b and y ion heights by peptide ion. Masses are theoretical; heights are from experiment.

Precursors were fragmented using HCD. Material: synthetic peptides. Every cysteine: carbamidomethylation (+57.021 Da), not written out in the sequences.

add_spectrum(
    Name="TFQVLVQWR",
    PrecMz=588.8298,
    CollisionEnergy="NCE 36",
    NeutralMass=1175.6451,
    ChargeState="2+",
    masses=[175.12, 249.12, 361.20, 377.18, 476.25, 489.26, 588.33, 589.33, 701.41, 800.48, 928.54],
    heights=[22, 23, 18, 27, 6, 33, 69, 17, 100, 86, 80],
    assignment=["y1", "b2", "y2", "b3", "b4", "y3", "y4", "b5", "y5", "y6", "y7"]
)

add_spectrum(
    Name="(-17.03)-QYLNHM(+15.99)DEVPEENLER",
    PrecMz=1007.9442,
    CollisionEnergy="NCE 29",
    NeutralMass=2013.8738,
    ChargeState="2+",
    masses=[175.12, 304.16, 388.19, 417.25, 531.29, 639.29, 660.33, 757.33, 786.32, 789.37, 814.35, 870.90, 886.43, 901.35, 985.49, 1030.39, 1114.54, 1129.46, 1229.56, 1355.56, 1376.60, 1484.60, 1840.77],
    heights=[11, 3, 2, 3, 10, 25, 8, 22, 8, 3, 9, 4, 100, 8, 18, 18, 13, 29, 21, 1, 12, 1, 1],
    assignment=["y1", "y2", "b3", "y3", "y4", "b5", "y5", "y12(2+)", "b6", "y6", "y13(2+)", "y14(2+)", "y7", "b7", "y8", "b8", "y9", "b9", "y10", "b11", "y11", "b12", "b15"]
)

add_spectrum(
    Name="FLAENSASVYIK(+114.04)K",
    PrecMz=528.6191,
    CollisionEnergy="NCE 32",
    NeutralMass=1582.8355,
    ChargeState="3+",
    masses=[147.11, 261.16, 332.20, 333.20, 389.25, 426.25, 461.24, 502.33, 562.31, 575.28, 662.31, 665.40, 733.35, 764.47, 820.38, 851.50, 922.54, 1009.57, 1123.61],
    heights=[8, 29, 5, 6, 65, 2, 8, 46, 2, 6, 16, 100, 4, 24, 5, 51, 12, 8, 7],
    assignment=["y1", "b2", "b3", "y4(2+)", "y2", "y6(2+)", "b4", "y3", "y9(2+)", "b5", "b6", "y4", "b7", "y5", "b8", "y6", "y7", "y8", "y9"]
)

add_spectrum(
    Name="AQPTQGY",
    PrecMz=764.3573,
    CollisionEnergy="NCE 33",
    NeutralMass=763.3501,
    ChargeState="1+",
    masses=[182.08, 200.10, 367.16, 468.21, 565.26],
    heights=[9, 26, 25, 9, 100],
    assignment=["y1", "b2", "y3", "y4", "y5"]
)

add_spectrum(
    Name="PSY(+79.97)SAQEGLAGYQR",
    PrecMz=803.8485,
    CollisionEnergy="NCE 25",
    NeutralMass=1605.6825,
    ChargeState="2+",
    masses=[175.12, 185.09, 303.18, 428.12, 466.24, 515.15, 523.26, 586.19, 594.30, 707.38, 711.81, 714.25, 755.32, 764.40, 843.29, 893.45, 900.31, 1013.40, 1021.51, 1084.43, 1092.54, 1141.46, 1179.58, 1304.52, 1422.60, 1432.58, 1509.64],
    heights=[21, 17, 17, 44, 13, 24, 75, 33, 69, 14, 4, 32, 16, 100, 39, 73, 11, 27, 56, 26, 30, 4, 47, 3, 21, 8, 12],
    assignment=["y1", "b2", "y2", "b3", "y3", "b4", "y4", "b5", "y5", "y6", "y12(2+)", "b6", "y13(2+)", "y7", "b7", "y8", "b8", "b9", "y9", "b10", "y10", "b11", "y11", "b12", "y12", "b13", "y13"]
)

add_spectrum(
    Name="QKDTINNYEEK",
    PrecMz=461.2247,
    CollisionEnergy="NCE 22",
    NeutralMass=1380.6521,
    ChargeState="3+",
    masses=[147.11, 276.16, 284.63, 293.66, 350.68, 398.68, 405.20, 407.71, 455.22, 473.24, 489.24, 553.76, 568.26, 586.32, 618.28, 627.30, 682.30, 700.36, 796.35, 814.41],
    heights=[6, 13, 2, 8, 5, 19, 15, 4, 100, 10, 2, 2, 28, 7, 3, 6, 39, 3, 57, 3],
    assignment=["y1", "y2", "y4(2+)", "b5(2+)", "b6(2+)", "y6(2+)", "y3", "b7(2+)", "y7(2+)", "b4", "b8(2+)", "b9(2+)", "y4", "b5", "b10(2+)", "y10(2+)", "y5", "b6", "y6", "b7"]
)

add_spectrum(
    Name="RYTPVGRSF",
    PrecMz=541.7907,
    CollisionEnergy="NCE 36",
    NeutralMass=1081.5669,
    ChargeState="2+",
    masses=[166.09, 253.12, 259.64, 320.17, 331.68, 409.22, 415.74, 421.22, 459.25, 466.24, 518.27, 565.31, 617.34, 662.36, 674.36, 763.41, 926.47],
    heights=[38, 45, 5, 9, 9, 5, 63, 43, 28, 9, 5, 11, 70, 100, 41, 50, 80],
    assignment=["y1", "y2", "b4(2+)", "b2", "y6(2+)", "y3", "b7(2+)", "b3", "b8(2+)", "y4", "b4", "y5", "b5", "y6", "b6", "y7", "y8"]
)

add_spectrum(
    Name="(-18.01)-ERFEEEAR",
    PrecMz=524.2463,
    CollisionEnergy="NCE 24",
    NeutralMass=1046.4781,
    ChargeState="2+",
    masses=[175.12, 246.16, 268.14, 375.20, 390.68, 504.24, 544.25, 633.28, 673.29, 780.35, 802.34, 873.37],
    heights=[12, 100, 15, 14, 2, 15, 10, 5, 11, 12, 69, 10],
    assignment=["y1", "y2", "b2", "y3", "y6(2+)", "y4", "b4", "y5", "b5", "y6", "b6", "b7"]
)

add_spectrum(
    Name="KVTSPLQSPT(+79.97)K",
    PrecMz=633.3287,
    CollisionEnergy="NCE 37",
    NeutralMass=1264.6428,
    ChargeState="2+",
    masses=[147.11, 228.17, 512.21, 626.39, 850.41, 1038.49],
    heights=[100, 60, 50, 30, 40, 50],
    assignment=["y1", "b2", "y4", "b6", "y7", "y9"]
)

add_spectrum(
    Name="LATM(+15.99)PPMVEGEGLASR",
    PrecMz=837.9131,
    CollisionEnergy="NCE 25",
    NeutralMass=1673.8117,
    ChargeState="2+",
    masses=[175.12, 185.13, 262.15, 286.18, 333.19, 433.21, 503.29, 530.26, 573.28, 621.81, 689.36, 695.33, 745.85, 758.36, 781.37, 818.40, 857.43, 917.47, 986.47, 1048.51, 1145.56, 1242.61, 1389.65],
    heights=[1, 3, 1, 10, 2, 21, 3, 3, 2, 100, 6, 16, 12, 1, 2, 8, 2, 5, 1, 2, 14, 83, 2],
    assignment=["y1", "b2", "y2", "b3", "y3", "b4", "y5", "b5", "y11(2+)", "y12(2+)", "y7", "y13(2+)", "y14(2+)", "b7", "y15(2+)", "y8", "b8", "y9", "b9", "y10", "y11", "y12", "y13"]
)

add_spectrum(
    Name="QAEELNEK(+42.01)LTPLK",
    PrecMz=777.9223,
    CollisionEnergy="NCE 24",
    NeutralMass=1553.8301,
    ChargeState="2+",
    masses=[147.11, 200.10, 260.20, 329.15, 357.25, 458.19, 458.30, 492.79, 549.33, 571.27, 571.38, 613.85, 678.37, 685.32, 713.89, 741.49, 814.36, 870.53, 984.57, 1097.66, 1198.59, 1226.70, 1355.74, 1408.73, 1426.78],
    heights=[11, 21, 3, 13, 100, 10, 60, 2, 5, 7, 18, 3, 4, 3, 3, 22, 6, 23, 66, 32, 10, 24, 31, 2, 5],
    assignment=["y1", "b2", "y2", "b3", "y3", "b4", "y4", "y8(2+)", "y9(2+)", "b5", "y5", "y10(2+)", "y11(2+)", "b6", "y12(2+)", "y6", "b7", "y7", "y8", "y9", "b10", "y10", "y11", "b12", "y12"]
)

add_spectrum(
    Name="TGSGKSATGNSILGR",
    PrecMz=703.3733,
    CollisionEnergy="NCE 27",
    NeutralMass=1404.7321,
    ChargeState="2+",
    masses=[159.08, 175.12, 232.14, 246.11, 303.13, 345.22, 431.22, 458.31, 518.26, 545.34, 552.31, 580.82, 589.29, 624.34, 652.85, 659.38, 690.34, 716.40, 747.36, 817.45, 861.41, 888.49, 948.44, 975.52, 1061.52, 1103.62, 1174.61, 1231.63],
    heights=[2, 4, 11, 2, 6, 9, 29, 2, 17, 7, 15, 23, 17, 31, 14, 5, 13, 30, 1, 38, 2, 34, 1, 100, 6, 4, 8, 2],
    assignment=["b2", "y1", "y2", "b3", "b4", "y3", "b5", "y4", "b6", "y5", "y11(2+)", "y12(2+)", "b7", "y13(2+)", "y14(2+)", "y6", "b8", "y7", "b9", "y8", "b10", "y9", "b11", "y10", "b12", "y11", "b13", "b14"]
)

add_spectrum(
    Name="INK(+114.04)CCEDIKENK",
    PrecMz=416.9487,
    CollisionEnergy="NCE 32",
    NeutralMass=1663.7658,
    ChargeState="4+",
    masses=[147.11, 228.13, 259.65, 261.16, 316.19, 373.71, 390.20, 399.17, 438.23, 460.19, 470.27, 479.89, 517.90, 518.29, 598.26, 631.38, 702.82, 719.33, 746.40, 875.45, 1035.48, 1195.51],
    heights=[23, 11, 7, 50, 100, 10, 42, 2, 4, 5, 3, 8, 4, 62, 59, 24, 3, 14, 27, 14, 11, 7],
    assignment=["y1", "b2", "y4(2+)", "y2", "y5(2+)", "y6(2+)", "y3", "y9(3+)", "y7(2+)", "b6(2+)", "b3", "y10(3+)", "y11(3+)", "y4", "y9(2+)", "y5", "b10(2+)", "y10(2+)", "y6", "y7", "y8", "y9"]
)